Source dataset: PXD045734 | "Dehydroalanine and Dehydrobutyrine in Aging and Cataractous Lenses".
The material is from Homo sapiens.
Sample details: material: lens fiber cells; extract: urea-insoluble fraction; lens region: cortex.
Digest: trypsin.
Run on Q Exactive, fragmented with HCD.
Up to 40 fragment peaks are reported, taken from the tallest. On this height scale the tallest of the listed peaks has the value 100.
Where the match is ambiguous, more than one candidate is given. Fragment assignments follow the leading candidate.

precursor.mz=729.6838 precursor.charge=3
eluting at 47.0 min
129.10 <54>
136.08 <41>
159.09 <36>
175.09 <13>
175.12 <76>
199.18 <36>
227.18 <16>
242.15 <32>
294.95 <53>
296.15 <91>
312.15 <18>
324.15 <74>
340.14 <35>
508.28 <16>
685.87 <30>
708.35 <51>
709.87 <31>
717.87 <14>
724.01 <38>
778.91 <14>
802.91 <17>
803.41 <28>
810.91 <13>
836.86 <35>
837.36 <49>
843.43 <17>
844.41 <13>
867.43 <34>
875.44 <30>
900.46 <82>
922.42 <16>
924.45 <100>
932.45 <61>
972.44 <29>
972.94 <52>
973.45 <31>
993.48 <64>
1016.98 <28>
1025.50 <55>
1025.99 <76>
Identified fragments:
  175.12 y1+
  508.28 y8++
  709.87 y12++
  810.91 y13++
  932.45 y15++
  1025.50 y16++
  324.15 b2+
  1016.98 y16-NH3++
  296.15 a2+
  724.01 parent-NH3+++
  159.09 immonium W
  1025.99 y16++ isotope
Best hit: HWNEW(ox)GAFQPQMQSLRR, outside chance, 20%; or HW(ox)NEWGAFQPQMQSLRR, outside chance, 10%
The peaks do not settle the modification site.
Neutral mass: 2186.030 Da